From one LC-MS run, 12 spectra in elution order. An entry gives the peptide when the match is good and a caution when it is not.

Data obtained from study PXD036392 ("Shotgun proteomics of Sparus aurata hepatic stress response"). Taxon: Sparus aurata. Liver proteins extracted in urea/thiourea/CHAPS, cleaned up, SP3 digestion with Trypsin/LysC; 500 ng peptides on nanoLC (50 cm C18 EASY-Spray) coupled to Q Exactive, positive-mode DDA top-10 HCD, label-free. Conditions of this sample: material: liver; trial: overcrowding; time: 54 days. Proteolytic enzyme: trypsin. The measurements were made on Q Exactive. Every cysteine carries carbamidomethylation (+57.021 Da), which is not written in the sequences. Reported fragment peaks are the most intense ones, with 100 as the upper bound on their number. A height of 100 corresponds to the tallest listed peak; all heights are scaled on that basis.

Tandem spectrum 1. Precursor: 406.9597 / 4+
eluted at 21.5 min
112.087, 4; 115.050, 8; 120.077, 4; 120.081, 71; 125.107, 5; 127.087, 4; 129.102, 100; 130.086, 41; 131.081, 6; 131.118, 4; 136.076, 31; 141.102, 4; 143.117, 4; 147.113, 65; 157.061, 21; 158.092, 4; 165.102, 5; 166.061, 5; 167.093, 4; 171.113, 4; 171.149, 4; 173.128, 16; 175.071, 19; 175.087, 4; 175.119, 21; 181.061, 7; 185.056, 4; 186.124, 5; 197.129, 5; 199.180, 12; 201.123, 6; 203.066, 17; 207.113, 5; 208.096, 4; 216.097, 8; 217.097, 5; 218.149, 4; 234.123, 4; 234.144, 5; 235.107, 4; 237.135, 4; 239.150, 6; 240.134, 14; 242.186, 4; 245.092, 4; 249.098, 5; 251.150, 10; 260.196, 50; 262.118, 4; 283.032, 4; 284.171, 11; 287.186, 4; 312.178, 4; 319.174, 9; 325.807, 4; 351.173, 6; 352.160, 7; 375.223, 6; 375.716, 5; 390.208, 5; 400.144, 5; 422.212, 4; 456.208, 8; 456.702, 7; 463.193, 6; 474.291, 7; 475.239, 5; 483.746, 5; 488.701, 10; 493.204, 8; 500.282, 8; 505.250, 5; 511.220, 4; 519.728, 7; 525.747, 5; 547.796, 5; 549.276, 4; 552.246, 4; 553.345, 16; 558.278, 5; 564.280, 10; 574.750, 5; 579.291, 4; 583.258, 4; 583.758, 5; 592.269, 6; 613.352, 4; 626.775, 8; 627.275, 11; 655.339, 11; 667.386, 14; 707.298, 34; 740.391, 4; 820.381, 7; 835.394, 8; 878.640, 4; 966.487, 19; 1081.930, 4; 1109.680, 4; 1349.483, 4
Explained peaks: 147.113 y1 +K, 260.196 y2 +I, 375.223 y3 +D, 474.291 y4 +V, 740.391 y6 +EH, 966.487 y8 +PE, 483.746 y8++, 547.796 y9++ +K, 655.339 y11++ +SQ, 201.123 b2 +LS, 129.102 y1-H2O, 130.086 y1-NH3, 242.186 y2-H2O, 173.128 a2, 352.160 int HVD, 493.204 int PEEH, 592.269 int PEEHV, 707.298 int PEEHVD
Candidate sequences: {"LSDSQKPEEHVDIK": 0.99}
Backbone bonds with an ion: 9 of 13; Protein match: Bridge-like lipid transfer protein family member 3B (BLTP3B, A0A671VSM0); Position in protein: 602-615

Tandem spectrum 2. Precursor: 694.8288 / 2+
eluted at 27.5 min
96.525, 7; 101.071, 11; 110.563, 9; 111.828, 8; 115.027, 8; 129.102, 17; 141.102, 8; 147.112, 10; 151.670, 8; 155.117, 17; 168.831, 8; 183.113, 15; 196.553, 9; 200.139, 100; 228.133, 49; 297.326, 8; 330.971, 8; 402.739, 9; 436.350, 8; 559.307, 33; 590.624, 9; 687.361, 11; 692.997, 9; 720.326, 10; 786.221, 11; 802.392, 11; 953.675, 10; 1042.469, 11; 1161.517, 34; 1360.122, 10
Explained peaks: 147.112 y1 +K, 559.307 y5, 687.361 y6 +Q, 802.392 y7 +D, 1161.517 y10 +TEE, 228.133 b2 +NI, 129.102 y1-H2O, 1042.469 y9-H2O, 200.139 a2, 101.071 Imm-Q
Candidate sequences: {"NITEEDQPESVK": 0.90}
Backbone bonds with an ion: 5 of 11; Protein match: Zinc finger ZZ-type and EF-hand domain containing 1 (ZZEF1, A0A671TZN4); Position in protein: 913-924

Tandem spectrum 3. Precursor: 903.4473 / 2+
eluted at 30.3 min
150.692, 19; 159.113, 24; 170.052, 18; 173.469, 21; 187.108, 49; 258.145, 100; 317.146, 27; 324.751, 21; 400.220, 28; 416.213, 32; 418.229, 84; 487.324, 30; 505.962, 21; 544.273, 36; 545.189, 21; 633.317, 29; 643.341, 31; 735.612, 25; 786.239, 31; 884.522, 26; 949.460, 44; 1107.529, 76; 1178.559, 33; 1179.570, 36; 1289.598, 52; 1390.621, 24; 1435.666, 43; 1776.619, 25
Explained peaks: 418.229 y4, 633.317 y6 +NT, 949.460 y9 +TNT, 1107.529 y11 +GT, 1178.559 y12 +A, 1435.666 y14 +EQ, 187.108 b2 +SV, 258.145 b3 +A, 400.220 y4-H2O, 1289.598 y13-NH3, 159.113 a2, 317.146 int TTN, 1179.570 y12 iso1
Candidate sequences: {"SVALEQAGTTNTNTPSSK": 0.90}
Backbone bonds with an ion: 8 of 17; Protein match: Phospholipase (PLD1, A0A671XVN1); Position in protein: 524-541

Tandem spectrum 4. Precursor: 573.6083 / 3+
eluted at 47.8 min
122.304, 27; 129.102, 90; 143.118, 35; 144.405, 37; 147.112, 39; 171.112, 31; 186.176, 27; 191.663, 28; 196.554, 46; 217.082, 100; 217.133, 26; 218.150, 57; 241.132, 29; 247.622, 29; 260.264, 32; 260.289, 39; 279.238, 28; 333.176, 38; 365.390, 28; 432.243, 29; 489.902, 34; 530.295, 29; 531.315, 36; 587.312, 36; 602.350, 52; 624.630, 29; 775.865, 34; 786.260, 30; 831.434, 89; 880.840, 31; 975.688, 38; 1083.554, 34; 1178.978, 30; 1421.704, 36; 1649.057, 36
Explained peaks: 147.112 y1 +K, 218.150 y2 +A, 333.176 y3 +D, 432.243 y4 +V, 531.315 y5 +V, 602.350 y6 +A, 129.102 y1-H2O, 217.082 a2
Candidate sequences: {"DESDKVDEAQAVVDAK": 0.90}
Backbone bonds with an ion: 6 of 15; Protein match: Annexin (ANXA4, A0A671WET7); Position in protein: 167-182

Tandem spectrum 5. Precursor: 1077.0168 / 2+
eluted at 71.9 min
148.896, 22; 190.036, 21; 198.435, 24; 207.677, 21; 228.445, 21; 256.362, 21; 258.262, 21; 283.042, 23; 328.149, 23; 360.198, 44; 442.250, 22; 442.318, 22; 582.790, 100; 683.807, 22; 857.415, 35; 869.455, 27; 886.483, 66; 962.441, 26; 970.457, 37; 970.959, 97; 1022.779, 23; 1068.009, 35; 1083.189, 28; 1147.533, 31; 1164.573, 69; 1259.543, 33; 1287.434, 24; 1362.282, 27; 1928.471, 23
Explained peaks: 360.198 y3 +NAR, 886.483 y7, 1164.573 y9 +YD, 582.790 y9++, 857.415 y14++, 970.457 y16++ +PE, 869.455 y7-NH3, 1068.009 p-H2O++, 328.149 int PET
Candidate sequences: {"VNPETGYIDYDRLQENAR": 0.90}
Backbone bonds with an ion: 5 of 17; Protein match: Serine hydroxymethyltransferase (SHMT1, A0A671WIA5); Position in protein: 176-193

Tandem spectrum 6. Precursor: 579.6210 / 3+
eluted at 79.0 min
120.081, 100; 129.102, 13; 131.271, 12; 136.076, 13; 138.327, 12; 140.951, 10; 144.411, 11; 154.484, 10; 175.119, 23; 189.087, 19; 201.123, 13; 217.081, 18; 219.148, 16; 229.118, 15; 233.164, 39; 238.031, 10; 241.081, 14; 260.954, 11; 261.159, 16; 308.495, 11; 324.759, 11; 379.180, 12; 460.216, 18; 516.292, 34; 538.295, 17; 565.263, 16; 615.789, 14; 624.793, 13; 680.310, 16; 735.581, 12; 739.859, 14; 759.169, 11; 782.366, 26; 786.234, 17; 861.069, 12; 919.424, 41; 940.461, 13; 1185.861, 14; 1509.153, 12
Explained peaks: 175.119 y1 +R, 538.295 y4 +YIS, 782.366 y6 +DE, 919.424 y7 +H, 460.216 y7++, 624.793 y10++ +ESI, 261.159 b2 +LF, 615.789 y10-H2O++, 680.310 y11-H2O++, 233.164 a2, 189.087 int ES-CO, 201.123 int SI, 217.081 int ES, 229.118 int VE, 120.081 Imm-F, 136.076 Imm-Y
Candidate sequences: {"LFVEESIHDEYISR": 0.90}
Backbone bonds with an ion: 6 of 13; Protein match: 10-formyltetrahydrofolate dehydrogenase (ALDH1L2, A0A671WGF7); Position in protein: 734-747

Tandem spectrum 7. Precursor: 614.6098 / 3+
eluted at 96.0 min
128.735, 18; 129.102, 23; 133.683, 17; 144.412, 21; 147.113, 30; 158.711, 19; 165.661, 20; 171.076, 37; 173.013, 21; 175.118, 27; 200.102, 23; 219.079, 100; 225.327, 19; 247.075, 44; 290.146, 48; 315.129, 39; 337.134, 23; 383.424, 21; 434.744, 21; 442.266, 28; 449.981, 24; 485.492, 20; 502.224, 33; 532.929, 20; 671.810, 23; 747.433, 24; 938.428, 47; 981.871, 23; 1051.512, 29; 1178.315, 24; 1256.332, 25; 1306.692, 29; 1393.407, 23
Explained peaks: 175.118 y1 +R, 290.146 y2 +D, 502.224 y4 +PD, 938.428 y8, 1051.512 y9 +I, 247.075 b2 +DM, 219.079 a2, 315.129 int AQD
Candidate sequences: {"DMAQDMVIGELHPDDR": 0.90}
Backbone bonds with an ion: 6 of 15; Protein match: Cytochrome b5 (CYB5A, A0A671WSG7); Position in protein: 77-92

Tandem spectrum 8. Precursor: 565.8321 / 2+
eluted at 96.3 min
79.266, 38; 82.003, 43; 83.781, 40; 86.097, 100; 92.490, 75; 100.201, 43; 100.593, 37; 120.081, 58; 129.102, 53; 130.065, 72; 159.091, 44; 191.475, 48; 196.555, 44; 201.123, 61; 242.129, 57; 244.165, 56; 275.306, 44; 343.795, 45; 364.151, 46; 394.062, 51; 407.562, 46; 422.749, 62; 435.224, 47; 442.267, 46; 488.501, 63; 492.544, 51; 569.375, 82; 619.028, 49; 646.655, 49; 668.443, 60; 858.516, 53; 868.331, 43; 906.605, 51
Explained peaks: 569.375 y5, 668.443 y6 +V, 201.123 b2 +VT, 364.151 int TDF, 86.097 Imm-L/I, 120.081 Imm-F
Candidate sequences: {"VTDFVILAPR": 0.90}
Backbone bonds with an ion: 3 of 9; Protein match: Ezrin a (EZR, A0A671WU50); Position in protein: 298-307

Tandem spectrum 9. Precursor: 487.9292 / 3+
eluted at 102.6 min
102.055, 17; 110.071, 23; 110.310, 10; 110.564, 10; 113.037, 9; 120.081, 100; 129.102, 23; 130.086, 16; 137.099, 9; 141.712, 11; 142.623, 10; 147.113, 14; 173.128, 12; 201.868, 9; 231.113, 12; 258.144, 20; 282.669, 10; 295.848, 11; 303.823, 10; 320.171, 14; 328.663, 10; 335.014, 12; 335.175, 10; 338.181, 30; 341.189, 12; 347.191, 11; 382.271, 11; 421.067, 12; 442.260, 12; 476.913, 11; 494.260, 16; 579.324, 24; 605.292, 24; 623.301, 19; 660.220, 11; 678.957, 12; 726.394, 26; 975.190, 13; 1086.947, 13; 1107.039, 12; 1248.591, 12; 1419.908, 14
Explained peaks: 147.113 y1 +K, 347.191 y3 +AE, 494.260 y4 +F, 623.301 y5 +E, 338.181 b3 +SIH, 579.324 b5 +LQ, 726.394 b6 +F, 129.102 y1-H2O, 130.086 y1-NH3, 258.144 y2-H2O, 605.292 y5-H2O, 320.171 b3-H2O, 173.128 a2, 102.055 Imm-E, 110.071 Imm-H, 120.081 Imm-F
Candidate sequences: {"SIHLQFIEFAEK": 0.99}
Backbone bonds with an ion: 7 of 11; Protein match: Cytochrome P450 2J6-like (LOC115591998, A0A671W4Q3); Position in protein: 60-71

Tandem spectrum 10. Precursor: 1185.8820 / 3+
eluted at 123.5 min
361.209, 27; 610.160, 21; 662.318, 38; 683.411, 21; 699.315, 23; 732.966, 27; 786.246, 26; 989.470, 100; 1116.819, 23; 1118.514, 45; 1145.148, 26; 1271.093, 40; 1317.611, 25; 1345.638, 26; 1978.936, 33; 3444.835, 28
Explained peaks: 361.209 y3 +DVK, 662.318 y5 +WD, 1118.514 y9, 1317.611 y12 +GAA, 989.470 y18++
Candidate sequences: {"EVAPTCATSVSAFQEPPVHETGAAPLMDWDDVK": 0.60}

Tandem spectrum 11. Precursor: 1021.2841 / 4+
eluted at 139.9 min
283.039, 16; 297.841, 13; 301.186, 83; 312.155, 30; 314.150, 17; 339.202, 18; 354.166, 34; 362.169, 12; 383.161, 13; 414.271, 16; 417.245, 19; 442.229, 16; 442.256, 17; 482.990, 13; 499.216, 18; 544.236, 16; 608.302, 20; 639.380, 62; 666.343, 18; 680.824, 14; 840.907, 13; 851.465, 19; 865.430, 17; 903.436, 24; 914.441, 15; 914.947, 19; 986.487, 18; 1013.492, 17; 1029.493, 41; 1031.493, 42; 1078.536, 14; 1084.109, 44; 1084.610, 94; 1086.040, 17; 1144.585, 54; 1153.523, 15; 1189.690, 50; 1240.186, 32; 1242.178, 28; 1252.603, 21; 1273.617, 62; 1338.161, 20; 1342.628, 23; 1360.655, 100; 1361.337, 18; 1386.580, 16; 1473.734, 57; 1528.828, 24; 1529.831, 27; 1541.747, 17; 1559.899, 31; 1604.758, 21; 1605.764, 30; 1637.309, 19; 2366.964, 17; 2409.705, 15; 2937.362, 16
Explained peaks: 301.186 y3 +PGK, 414.271 y4 +I, 639.380 y6 +PQ, 851.465 y8 +PD, 1189.690 y11 +PLK, 1559.899 y15, 1084.109 y22++, 1273.617 b11, 1604.758 b14 +PSF, 312.155 int PDV, 339.202 int PQI, 544.236 int PSFPD, 1084.610 y22++ iso1, 1605.764 b14 iso1
Candidate sequences: {"MLPAMDRPM(+15.99)TLPSFPDVPAGGPEVGVTLPLKPDPQIPGK": 0.30, "MLPAM(+15.99)DRPMTLPSFPDVPAGGPEVGVTLPLKPDPQIPGK": 0.15, "M(+15.99)LPAMDRPMTLPSFPDVPAGGPEVGVTLPLKPDPQIPGK": 0.10}
The doubt is over which residue is modified.

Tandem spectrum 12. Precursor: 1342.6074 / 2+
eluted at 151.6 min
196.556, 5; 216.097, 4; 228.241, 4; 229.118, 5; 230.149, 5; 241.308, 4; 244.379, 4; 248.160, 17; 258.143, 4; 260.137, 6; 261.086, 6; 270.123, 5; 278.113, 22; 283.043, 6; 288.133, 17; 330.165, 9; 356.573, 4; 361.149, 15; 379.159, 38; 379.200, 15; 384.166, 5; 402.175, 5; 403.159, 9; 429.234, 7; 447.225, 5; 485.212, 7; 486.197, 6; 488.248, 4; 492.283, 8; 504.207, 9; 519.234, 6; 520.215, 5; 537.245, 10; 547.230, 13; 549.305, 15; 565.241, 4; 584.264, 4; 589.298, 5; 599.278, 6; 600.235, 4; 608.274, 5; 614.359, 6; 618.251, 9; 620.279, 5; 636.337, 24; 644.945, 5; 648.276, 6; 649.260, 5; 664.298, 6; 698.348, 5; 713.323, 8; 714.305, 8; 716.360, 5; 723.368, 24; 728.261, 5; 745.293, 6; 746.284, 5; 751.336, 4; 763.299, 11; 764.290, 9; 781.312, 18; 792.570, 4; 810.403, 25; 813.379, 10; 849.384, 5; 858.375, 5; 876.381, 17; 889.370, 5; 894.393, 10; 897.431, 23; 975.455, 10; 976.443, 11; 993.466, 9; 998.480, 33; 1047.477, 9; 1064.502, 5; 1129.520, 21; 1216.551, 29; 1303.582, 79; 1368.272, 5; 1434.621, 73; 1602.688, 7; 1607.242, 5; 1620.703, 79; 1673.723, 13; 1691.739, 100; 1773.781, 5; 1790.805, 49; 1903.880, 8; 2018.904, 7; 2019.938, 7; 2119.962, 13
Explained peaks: 248.160 y2 +TK, 379.200 y3 +M, 492.283 y4 +L, 549.305 y5 +G, 636.337 y6 +S, 723.368 y7 +S, 810.403 y8 +S, 897.431 y9 +S, 998.480 y10 +T, 1129.520 y11 +M, 1216.551 y12 +S, 1303.582 y13 +S, 1434.621 y14 +M, 1620.703 y15 +W, 1691.739 y16 +A, 1790.805 y17 +V, 1903.880 y18 +I, 2018.904 y19 +D, 2119.962 y20 +T, 278.113 b2 +YN, 379.159 b3 +T, 565.241 b4 +W, 781.312 b6 +TD, 894.393 b7 +I, 993.466 b8 +V, 1064.502 b9 +A, 230.149 y2-H2O, 1602.688 y15-H2O, 1673.723 y16-H2O, 1773.781 y17-NH3, 261.086 b2-NH3, 361.149 b3-H2O, 547.230 b4-H2O, 648.276 b5-H2O, 649.260 b5-NH3, 763.299 b6-H2O, 764.290 b6-NH3, 876.381 b7-H2O, 975.455 b8-H2O, 976.443 b8-NH3, 1047.477 b9-NH3, 537.245 a4, 216.097 int NT, 229.118 int DI, 258.143 int SGL, 260.137 int TW-CO, 270.123 int TW-H2O, 288.133 int TW, 330.165 int TDI, 384.166 int NTW-H2O, 402.175 int NTW, 403.159 int WTD, 429.234 int TDIV, 504.207 int TWTD
Candidate sequences: {"YNTWTDIVAWMSSMTSSSSGLMTK": 0.99}
Backbone bonds with an ion: 21 of 23; Protein match: Carboxypeptidase B (CPB1, A0A671XNG6); Position in protein: 118-141